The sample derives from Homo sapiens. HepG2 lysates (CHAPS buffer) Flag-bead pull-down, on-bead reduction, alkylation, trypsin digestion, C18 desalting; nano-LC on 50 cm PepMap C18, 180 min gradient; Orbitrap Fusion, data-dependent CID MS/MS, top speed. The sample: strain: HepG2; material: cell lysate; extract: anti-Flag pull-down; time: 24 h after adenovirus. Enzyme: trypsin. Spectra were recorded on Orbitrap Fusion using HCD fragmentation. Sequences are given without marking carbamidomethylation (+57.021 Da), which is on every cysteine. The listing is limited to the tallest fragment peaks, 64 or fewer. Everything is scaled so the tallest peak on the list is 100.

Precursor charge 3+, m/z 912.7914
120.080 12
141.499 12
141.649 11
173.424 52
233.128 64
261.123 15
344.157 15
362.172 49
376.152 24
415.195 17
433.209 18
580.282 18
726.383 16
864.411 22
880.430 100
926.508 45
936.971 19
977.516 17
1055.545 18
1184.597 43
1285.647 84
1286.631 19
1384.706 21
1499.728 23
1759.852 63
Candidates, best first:
* PYTAFLGNLPYDVTEESIKEFFR: 0.99
PTMs: none; Chemical formula: C129H186N28O38; Error: +1.5 ppm; Matched intensity: 88%; Organism: Homo sapiens; Measured neutral mass: 2735.352 Da; Cleavage: one end was not made by the enzyme
Interpreted peaks:
| m/z | ion |
|---|---|
| 120.080 | imm. F |
| 233.128 | a2 |
| 261.123 | b2 |
| 344.157 | b3-H2O |
| 362.172 | b3 |
| 376.152 | internal PYD |
| 415.195 | b4-H2O |
| 433.209 | b4 |
| 580.282 | b5 |
| 726.383 | y5 |
| 864.411 | b8 |
| 880.430 | y14++ |
| 926.508 | y7 |
| 936.971 | y15++ |
| 977.516 | b9 |
| 1055.545 | y8 |
| 1184.597 | y9 |
| 1285.647 | y10 |
| 1384.706 | y11 |
| 1499.728 | y12 |
| 1759.852 | y14 |